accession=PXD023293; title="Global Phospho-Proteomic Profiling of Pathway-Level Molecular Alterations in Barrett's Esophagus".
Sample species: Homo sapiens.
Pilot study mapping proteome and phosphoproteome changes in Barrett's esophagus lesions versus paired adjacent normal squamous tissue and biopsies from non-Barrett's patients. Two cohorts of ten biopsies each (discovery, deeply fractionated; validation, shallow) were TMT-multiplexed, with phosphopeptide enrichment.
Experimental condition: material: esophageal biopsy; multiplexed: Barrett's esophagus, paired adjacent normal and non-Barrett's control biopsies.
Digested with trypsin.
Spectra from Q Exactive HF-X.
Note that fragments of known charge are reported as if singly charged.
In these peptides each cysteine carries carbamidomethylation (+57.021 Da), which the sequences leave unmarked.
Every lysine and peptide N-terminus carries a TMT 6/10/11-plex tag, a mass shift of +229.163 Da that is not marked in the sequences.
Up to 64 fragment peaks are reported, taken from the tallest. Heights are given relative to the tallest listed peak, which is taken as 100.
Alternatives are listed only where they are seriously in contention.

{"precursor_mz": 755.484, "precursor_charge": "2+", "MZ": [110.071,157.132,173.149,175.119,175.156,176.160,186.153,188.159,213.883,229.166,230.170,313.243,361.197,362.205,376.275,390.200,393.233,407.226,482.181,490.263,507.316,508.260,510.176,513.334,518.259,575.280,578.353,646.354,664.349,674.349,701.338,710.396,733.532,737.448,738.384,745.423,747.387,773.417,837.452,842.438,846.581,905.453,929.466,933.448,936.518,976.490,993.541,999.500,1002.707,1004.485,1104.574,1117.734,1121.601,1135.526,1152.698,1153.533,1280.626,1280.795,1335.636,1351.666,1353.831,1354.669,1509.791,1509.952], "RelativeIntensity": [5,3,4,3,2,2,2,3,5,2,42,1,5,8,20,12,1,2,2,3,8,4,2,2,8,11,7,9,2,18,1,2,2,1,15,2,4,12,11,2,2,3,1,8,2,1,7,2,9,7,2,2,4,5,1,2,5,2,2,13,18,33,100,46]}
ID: YDGVIKK, highly likely
Monoisotopic mass: 1508.9535 Da
Intensity explained: 24%
Cleavages seen: 5 of 6
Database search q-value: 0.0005
From protein: Lipoamide acyltransferase component of branched-chain alpha-keto acid dehydrogenase complex, mitochondrial (DBT, P11182)
Residues: 114-120
Protein's organism: Homo sapiens
Peak labels: 1509.952 [parent], 230.170 [cleaved tag], 376.275 [y1], 1002.707 [y5], 508.260 [b2], 733.532 [y2], 664.349 [b4], 1117.734 [y6], 393.233 [b1]